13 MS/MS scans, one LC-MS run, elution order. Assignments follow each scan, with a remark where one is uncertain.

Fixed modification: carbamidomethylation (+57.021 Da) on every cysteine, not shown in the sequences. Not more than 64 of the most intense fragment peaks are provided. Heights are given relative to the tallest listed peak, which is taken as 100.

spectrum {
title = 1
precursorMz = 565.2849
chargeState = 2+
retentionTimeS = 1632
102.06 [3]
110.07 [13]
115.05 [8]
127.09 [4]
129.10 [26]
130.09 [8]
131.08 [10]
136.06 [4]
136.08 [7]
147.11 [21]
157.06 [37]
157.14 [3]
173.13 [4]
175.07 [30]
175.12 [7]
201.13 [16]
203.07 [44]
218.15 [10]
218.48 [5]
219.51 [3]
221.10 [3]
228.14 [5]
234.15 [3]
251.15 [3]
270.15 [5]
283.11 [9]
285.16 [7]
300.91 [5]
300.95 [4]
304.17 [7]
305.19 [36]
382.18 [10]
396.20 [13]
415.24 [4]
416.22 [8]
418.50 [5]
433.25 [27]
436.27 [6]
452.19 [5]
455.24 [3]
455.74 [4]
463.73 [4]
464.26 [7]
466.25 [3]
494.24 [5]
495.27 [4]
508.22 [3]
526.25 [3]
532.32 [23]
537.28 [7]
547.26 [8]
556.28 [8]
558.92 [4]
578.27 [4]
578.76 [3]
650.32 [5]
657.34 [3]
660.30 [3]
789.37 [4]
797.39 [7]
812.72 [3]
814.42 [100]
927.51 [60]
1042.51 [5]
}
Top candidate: SDIN[-17.0265]GQVQSAK [0.55] or SDINGQ[-17.0265]VQSAK [0.20] or anything else [0.25]
Annotated peaks for the leading candidate:
129.10 y1-H2O
130.09 y1-NH3
147.11 y1
175.07 a2
201.13 y2-NH3
203.07 b2
218.15 y2
228.14 internal-QV
283.11 internal-N[-17.0265]GQ
285.16 internal-GQV
305.19 y3
382.18 internal-N[-17.0265]GQV
396.20 internal-IN[-17.0265]GQ
415.24 y4-H2O
416.22 y4-NH3
433.25 y4
455.74 y9-NH3 2+
464.26 y9 2+
532.32 y5
556.28 prec-H2O 2+
797.39 y8-NH3
814.42 y8
927.51 y9

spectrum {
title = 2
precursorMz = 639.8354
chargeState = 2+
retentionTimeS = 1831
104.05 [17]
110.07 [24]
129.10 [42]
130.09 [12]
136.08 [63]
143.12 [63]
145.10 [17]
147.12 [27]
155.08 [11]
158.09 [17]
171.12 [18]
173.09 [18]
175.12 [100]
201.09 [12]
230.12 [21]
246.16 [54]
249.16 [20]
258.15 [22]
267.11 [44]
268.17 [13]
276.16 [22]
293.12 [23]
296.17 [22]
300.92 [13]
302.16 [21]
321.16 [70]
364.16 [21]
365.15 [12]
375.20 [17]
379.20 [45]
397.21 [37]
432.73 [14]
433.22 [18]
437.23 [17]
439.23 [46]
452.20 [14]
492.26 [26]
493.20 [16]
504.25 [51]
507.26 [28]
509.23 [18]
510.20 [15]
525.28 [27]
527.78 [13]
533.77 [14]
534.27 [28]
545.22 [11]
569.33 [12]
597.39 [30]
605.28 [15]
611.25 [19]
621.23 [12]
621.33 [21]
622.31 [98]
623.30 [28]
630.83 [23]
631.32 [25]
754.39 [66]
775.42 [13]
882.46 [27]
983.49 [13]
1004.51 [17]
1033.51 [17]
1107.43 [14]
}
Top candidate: [-18.0106]-ELATQIHEEAR [0.75] or anything else [0.25]
Annotated peaks:
110.07 imm. H
145.10 internal-AT-CO
155.08 internal-AT-H2O
158.09 y1-NH3
173.09 internal-AT
175.12 y1
201.09 internal-EA
230.12 internal-TQ
246.16 y2
267.11 internal-HE
268.17 a3
296.17 b3
321.16 y5 2+
375.20 y3
379.20 b4-H2O
397.21 b4
432.73 y7-H2O 2+
433.22 y7-NH3 2+
492.26 y8 2+
504.25 y4
507.26 b5-H2O
525.28 b5
527.78 y9 2+
621.33 b6-NH3
623.30 y5-H2O
630.83 prec-H2O 2+
631.32 prec-NH3 2+
754.39 y6
775.42 b7
882.46 y7
1033.51 b9

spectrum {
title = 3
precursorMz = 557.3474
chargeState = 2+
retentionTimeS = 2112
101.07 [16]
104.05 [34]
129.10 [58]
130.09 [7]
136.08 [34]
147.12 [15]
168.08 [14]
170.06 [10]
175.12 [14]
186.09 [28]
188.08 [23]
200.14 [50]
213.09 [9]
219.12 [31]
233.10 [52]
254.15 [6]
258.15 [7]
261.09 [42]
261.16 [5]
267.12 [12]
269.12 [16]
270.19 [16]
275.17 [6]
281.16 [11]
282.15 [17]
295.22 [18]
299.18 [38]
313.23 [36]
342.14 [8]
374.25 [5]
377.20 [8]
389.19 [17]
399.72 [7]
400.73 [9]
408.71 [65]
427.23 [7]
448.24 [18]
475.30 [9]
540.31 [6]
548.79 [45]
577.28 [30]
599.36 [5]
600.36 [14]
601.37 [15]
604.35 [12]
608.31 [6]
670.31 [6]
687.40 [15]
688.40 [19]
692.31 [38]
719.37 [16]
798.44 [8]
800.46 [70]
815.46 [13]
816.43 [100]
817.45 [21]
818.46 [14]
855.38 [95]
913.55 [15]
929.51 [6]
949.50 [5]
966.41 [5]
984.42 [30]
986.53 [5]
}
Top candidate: AKIPTEVLNK isolated at M+1 [0.99]
Calculated monoisotopic mass: 1111.6601 Da | Matched intensity: 21% | Bond coverage: 5 of 9
Annotated peaks:
129.10 y1-H2O
130.09 y1-NH3
147.12 y1
200.14 b2
261.16 y2
295.22 b3-H2O
313.23 b3
374.25 y3
400.73 y7 2+
800.46 y7
913.55 y8

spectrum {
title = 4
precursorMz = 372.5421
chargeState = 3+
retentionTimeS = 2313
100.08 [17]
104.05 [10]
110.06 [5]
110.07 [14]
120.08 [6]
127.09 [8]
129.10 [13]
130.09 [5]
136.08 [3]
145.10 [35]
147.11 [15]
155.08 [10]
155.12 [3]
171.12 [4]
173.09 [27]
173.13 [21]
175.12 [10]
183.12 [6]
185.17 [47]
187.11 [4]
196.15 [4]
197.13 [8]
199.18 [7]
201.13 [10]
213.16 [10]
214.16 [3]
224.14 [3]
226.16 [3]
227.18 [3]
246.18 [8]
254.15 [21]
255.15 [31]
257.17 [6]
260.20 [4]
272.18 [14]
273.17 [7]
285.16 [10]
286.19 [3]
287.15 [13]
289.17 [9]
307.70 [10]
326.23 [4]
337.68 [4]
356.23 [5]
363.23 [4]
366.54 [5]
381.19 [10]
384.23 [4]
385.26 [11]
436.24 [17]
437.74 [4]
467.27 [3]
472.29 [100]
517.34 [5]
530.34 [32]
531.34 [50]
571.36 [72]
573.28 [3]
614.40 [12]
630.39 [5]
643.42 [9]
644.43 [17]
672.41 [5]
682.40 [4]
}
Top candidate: QLLSTHFGGR [0.90]
Calculated monoisotopic mass: 1114.5883 Da | Matched intensity: 11% | Bond coverage: 7 of 9
Annotated peaks:
110.07 imm. H
120.08 imm. F
175.12 y1
224.14 b2-H2O
287.15 y5 2+
289.17 y3
337.68 y6 2+
366.54 prec-H2O 3+
381.19 y7 2+
436.24 y4
437.74 y8 2+

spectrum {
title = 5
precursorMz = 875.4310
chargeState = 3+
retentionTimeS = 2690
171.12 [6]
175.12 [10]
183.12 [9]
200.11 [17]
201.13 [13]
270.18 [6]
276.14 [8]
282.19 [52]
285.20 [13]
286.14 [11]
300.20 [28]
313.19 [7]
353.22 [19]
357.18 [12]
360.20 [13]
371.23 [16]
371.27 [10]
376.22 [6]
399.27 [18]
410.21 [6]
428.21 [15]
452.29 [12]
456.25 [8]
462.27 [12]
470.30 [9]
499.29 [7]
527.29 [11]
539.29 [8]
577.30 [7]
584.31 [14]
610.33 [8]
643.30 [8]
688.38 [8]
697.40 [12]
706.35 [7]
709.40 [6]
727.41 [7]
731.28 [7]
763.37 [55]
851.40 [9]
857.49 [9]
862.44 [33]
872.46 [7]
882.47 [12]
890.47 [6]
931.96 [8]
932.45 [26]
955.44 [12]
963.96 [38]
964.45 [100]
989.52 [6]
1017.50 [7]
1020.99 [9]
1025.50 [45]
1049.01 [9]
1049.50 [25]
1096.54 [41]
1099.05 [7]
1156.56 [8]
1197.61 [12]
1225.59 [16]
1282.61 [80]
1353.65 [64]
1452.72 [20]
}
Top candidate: AAGLDVGLPEGQM[+15.9949]GN[+0.9840]SEVGHTNIGAGR [0.75] or AAGLDVGLPEGQ[+0.9840]M[+15.9949]GNSEVGHTNIGAGR [0.15]
Annotated peaks for the leading candidate:
175.12 y1
200.11 b3
270.18 internal-VGL
285.20 a4
286.14 internal-GLD
313.19 b4
357.18 internal-AGLD
360.20 y4
410.21 b5-H2O
499.29 a6
527.29 b6
584.31 b7
688.38 y7
697.40 b8
851.40 y17 2+
882.47 y9
932.45 y19-CH4SO 2+
955.44 y19-H2O 2+
964.45 y19 2+
1017.50 y21-CH4SO 2+
1020.99 y20 2+
1049.50 y21 2+
1099.05 y22 2+
1156.56 y23 2+
1197.61 y12
1225.59 b26 2+

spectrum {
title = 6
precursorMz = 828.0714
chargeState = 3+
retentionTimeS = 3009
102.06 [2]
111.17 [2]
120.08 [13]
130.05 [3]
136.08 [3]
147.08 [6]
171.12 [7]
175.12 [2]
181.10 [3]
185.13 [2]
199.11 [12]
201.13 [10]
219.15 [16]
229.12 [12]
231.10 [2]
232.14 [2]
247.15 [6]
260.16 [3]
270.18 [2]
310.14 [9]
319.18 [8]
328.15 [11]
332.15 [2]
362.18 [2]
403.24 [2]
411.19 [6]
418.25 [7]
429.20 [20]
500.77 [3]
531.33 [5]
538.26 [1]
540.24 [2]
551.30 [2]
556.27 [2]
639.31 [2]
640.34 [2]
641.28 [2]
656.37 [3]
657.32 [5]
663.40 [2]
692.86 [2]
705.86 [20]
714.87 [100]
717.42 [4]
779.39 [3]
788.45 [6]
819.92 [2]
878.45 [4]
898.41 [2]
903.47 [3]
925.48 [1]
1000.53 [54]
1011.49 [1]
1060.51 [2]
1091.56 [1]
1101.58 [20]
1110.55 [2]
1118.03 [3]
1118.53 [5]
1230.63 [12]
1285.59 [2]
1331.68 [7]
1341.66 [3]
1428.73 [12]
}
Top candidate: VFDSNLTYEEYAD[+14.0157]KHPEGILQ [0.25] or anything else [0.75]
Annotated peaks:
102.06 imm. E
120.08 imm. F
130.05 y1-NH3
136.08 imm. Y
147.08 y1
219.15 a2
247.15 b2
260.16 y2
362.18 b3
656.37 y6
1118.53 y19 2+

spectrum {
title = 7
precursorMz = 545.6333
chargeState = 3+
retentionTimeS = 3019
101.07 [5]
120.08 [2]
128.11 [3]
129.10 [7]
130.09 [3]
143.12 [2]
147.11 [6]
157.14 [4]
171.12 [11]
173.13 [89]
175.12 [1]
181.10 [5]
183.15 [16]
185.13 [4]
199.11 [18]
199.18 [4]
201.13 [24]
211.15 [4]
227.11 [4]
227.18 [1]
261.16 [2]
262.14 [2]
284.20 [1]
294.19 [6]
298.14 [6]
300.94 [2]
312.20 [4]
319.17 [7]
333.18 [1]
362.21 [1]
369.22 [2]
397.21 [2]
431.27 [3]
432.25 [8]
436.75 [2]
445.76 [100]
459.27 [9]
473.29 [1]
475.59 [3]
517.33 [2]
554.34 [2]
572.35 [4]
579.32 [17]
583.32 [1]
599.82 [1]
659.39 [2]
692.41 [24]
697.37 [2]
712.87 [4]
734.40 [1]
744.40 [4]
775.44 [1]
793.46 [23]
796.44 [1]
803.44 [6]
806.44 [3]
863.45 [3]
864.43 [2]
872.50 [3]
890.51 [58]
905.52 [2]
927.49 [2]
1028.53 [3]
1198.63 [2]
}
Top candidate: PIPEAVTMVNHLADK [0.90]
Calculated monoisotopic mass: 1633.8498 Da | Matched intensity: 11% | Bond coverage: 10 of 14
Annotated peaks:
129.10 y1-H2O
130.09 y1-NH3
147.11 y1
183.15 a2
211.15 b2
262.14 y2
333.18 y3
475.59 y13 3+
583.32 y5
599.82 y11 2+
697.37 y6
712.87 y13 2+
796.44 y7
927.49 y8
1028.53 y9
1198.63 y11

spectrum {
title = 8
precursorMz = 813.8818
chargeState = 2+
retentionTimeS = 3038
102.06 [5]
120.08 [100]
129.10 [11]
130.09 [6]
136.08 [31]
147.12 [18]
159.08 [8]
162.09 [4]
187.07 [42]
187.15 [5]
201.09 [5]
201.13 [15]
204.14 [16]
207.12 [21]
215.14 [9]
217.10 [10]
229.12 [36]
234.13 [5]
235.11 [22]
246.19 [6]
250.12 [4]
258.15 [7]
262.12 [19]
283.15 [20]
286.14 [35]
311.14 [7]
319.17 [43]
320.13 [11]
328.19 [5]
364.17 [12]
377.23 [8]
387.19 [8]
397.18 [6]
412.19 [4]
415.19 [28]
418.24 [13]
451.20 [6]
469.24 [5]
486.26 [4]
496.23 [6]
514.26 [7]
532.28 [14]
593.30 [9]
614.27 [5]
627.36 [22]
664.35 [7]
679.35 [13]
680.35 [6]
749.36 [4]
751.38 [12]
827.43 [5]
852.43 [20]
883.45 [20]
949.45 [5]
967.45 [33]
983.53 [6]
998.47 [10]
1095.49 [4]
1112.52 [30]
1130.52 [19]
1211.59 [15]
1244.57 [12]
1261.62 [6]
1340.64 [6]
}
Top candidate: FSFNYDTSASEMVK isolated at M+1 [0.90]
Calculated monoisotopic mass: 1624.7079 Da | Matched intensity: 44% | Bond coverage: 11 of 13
Annotated peaks:
102.06 imm. E
120.08 imm. F
129.10 y1-H2O
130.09 y1-NH3
136.08 imm. Y
147.12 y1
207.12 a2
217.10 b2-H2O
235.11 b2
246.19 y2
364.17 b3-H2O
377.23 y3
496.23 b4
593.30 y5
614.27 y11-NH3 2+
664.35 y6
751.38 y7
852.43 y8
949.45 y9-H2O
967.45 y9
1112.52 y10-H2O
1130.52 y10
1244.57 y11

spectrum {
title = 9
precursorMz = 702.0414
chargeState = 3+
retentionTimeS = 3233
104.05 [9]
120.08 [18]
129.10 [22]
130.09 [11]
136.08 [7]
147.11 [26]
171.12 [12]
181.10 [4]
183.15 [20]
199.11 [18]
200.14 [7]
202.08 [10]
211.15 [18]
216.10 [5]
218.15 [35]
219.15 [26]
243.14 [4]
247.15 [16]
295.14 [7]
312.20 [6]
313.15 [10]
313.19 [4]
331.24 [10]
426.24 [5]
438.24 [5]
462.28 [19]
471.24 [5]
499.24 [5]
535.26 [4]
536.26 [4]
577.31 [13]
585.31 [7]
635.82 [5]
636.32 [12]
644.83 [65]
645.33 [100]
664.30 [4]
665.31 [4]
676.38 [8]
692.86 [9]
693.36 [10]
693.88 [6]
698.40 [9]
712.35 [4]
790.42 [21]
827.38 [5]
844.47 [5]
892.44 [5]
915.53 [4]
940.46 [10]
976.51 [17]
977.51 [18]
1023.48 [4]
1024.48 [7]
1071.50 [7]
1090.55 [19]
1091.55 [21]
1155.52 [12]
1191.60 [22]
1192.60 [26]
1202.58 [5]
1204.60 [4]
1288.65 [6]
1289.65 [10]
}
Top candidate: SNTINQLKEDYVLFGYAK isolated at M+1 [0.85] or anything else [0.15]
Calculated monoisotopic mass: 2102.0684 Da | Matched intensity: 19% | Bond coverage: 7 of 17
Annotated peaks:
120.08 imm. F
129.10 y1-H2O
130.09 y1-NH3
136.08 imm. Y
147.11 y1
200.14 y2-H2O
202.08 b2
218.15 y2
438.24 y4
585.31 y5
698.40 y6
1204.60 y10

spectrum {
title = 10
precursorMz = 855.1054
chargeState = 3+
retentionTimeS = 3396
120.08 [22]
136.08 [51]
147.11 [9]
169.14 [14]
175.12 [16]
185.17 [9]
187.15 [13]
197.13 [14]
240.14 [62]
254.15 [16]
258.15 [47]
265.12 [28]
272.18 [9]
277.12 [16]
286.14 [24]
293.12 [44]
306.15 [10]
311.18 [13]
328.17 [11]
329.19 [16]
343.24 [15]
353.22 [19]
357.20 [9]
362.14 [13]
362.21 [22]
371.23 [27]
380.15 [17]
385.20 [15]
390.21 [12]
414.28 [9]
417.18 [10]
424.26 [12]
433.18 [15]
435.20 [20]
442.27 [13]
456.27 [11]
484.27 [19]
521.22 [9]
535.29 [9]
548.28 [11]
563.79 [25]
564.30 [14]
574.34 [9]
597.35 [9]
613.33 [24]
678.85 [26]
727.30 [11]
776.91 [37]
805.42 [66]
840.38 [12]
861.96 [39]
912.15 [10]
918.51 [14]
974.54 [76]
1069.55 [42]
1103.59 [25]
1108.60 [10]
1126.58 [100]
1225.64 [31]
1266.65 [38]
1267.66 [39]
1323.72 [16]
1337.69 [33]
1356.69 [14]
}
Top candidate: YESAFEIIGPVMVGPSSSHTAGAVR isolated at M+1 [0.99]
Calculated monoisotopic mass: 2561.2584 Da | Matched intensity: 55% | Bond coverage: 12 of 24
Annotated peaks:
120.08 imm. F
136.08 imm. Y
169.14 internal-PV-CO
175.12 y1
197.13 internal-PV
254.15 internal-GPV
265.12 a2
277.12 internal-FE
293.12 b2
306.15 internal-SAF
328.17 internal-PVM
362.14 b3-H2O
380.15 b3
385.20 internal-GPVM
390.21 internal-FEI
433.18 b4-H2O
435.20 internal-ESAF
484.27 internal-PVMVG
563.79 y12 2+
574.34 y6
613.33 y13 2+
678.85 y14 2+
727.30 b6
776.91 y16 2+
805.42 y17 2+
840.38 b7
861.96 y18 2+
918.51 y19 2+
1069.55 y11
1126.58 y12
1225.64 y13
1356.69 y14

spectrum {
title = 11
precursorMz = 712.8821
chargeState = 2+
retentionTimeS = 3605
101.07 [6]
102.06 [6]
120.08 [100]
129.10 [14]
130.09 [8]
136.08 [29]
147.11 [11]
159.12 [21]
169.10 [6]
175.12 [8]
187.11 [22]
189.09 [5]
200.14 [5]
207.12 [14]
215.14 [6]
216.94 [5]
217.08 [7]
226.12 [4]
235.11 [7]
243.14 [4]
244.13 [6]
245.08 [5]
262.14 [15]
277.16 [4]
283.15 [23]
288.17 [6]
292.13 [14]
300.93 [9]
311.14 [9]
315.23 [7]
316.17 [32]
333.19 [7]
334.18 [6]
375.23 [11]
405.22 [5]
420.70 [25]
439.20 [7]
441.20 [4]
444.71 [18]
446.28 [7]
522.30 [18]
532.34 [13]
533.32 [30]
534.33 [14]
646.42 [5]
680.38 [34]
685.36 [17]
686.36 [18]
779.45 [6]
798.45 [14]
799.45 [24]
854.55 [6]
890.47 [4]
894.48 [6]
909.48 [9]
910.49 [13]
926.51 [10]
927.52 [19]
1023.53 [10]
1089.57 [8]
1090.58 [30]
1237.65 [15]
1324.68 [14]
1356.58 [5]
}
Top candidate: VSFYQLYFLDK isolated at M+2 [0.99]
Calculated monoisotopic mass: 1421.7231 Da | Matched intensity: 65% | Bond coverage: 9 of 10
Annotated peaks:
101.07 imm. Q
120.08 imm. F
129.10 y1-H2O
130.09 y1-NH3
136.08 imm. Y
147.11 y1
159.12 a2
169.10 b2-H2O
187.11 b2
207.12 internal-SF-CO
235.11 internal-SF
244.13 y2-H2O
262.14 y2
277.16 internal-LY
283.15 internal-FY-CO
292.13 internal-YQ
311.14 internal-FY
316.17 b3-H2O
334.18 b3
375.23 y3
405.22 internal-YQL
439.20 internal-FYQ
522.30 y4
685.36 y5
686.36 y5 isotope
798.45 y6
799.45 y6 isotope
909.48 y7-NH3
910.49 y7-NH3 isotope
926.51 y7
927.52 y7 isotope
1089.57 y8
1090.58 y8 isotope

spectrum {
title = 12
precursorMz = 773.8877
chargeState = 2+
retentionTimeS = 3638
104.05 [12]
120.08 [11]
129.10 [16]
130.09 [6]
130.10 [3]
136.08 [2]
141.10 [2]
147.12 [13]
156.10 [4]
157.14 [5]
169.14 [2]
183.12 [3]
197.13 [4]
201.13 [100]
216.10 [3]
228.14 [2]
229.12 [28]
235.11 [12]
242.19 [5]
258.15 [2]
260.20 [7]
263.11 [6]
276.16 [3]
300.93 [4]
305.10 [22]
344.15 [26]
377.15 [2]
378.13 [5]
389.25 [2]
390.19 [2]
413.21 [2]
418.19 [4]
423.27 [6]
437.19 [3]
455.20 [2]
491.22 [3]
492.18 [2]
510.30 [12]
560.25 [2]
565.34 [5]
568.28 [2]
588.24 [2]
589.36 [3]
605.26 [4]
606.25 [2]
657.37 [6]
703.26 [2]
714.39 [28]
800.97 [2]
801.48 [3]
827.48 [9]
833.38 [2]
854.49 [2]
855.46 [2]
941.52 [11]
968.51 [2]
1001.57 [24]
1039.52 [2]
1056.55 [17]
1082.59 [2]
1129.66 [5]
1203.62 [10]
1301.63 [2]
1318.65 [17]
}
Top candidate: DIDFN[+0.9840]NLGFSYIK [0.95]
Calculated monoisotopic mass: 1545.7351 Da | Matched intensity: 73% | Bond coverage: 11 of 12
Annotated peaks:
120.08 imm. F
129.10 y1-H2O
130.09 y1-NH3
136.08 imm. Y
147.12 y1
201.13 a2
228.14 internal-NL
229.12 b2
235.11 internal-FS
242.19 y2-H2O
260.20 y2
263.11 internal-DF
344.15 b3
377.15 internal-FN[+0.9840]N
378.13 internal-DFN[+0.9840]
423.27 y3
455.20 internal-GFSY
491.22 b4
510.30 y4
588.24 b5-H2O
606.25 b5
657.37 y5
703.26 b6-NH3
714.39 y6
827.48 y7
833.38 b7
941.52 y8
1039.52 y9-NH3
1056.55 y9
1203.62 y10
1301.63 y11-NH3
1318.65 y11

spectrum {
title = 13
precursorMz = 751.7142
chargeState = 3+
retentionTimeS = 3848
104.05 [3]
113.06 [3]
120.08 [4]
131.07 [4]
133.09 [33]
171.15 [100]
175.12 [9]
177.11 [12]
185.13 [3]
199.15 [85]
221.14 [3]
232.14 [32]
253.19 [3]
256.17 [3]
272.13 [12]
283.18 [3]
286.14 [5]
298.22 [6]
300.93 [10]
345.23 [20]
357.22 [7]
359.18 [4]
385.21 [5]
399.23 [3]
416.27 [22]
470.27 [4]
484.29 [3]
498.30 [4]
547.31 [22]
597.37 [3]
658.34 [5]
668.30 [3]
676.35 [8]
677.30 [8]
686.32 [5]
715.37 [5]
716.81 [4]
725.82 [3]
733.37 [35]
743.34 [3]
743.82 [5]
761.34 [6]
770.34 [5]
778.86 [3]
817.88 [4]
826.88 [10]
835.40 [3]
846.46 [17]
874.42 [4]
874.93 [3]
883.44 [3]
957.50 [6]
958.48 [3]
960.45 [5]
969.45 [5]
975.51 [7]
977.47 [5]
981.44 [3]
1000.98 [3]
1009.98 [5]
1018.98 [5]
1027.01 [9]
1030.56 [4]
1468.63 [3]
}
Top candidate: VVVGDILADGPSMELGEMALGR + an aluminium ion in place of three protons (+23.958 Da) (site open) [0.90]
Annotated peaks:
104.05 imm. M
171.15 a2
175.12 y1
185.13 internal-LA
199.15 b2
232.14 y2
256.17 internal-VVG
272.13 internal-VGD
286.14 internal-GDI
298.22 b3
345.23 y3
385.21 internal-VGDI
399.23 internal-GDIL
416.27 y4
470.27 b5
547.31 y5
658.34 y6-H2O
676.35 y6
677.30 y13-H2O 2+
686.32 y13 2+
715.37 y7-H2O
733.37 y7
743.82 y14 2+
770.34 y15-H2O 2+
826.88 y16-H2O 2+
846.46 y8
969.45 y19-H2O 2+
1018.98 y20-H2O 2+
1468.63 y14-H2O

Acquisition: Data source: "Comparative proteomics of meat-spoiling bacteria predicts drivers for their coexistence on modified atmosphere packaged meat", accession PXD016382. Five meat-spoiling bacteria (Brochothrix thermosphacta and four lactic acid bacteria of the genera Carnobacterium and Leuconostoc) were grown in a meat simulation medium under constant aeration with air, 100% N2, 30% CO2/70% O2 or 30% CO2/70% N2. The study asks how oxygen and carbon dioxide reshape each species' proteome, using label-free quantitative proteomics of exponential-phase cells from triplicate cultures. Recorded for this sample: material: bacterial cells; medium: meat simulation medium; time: exponential growth phase. Digestion enzyme: trypsin. Note that the data were acquired on Q Exactive HF-X with HCD fragmentation.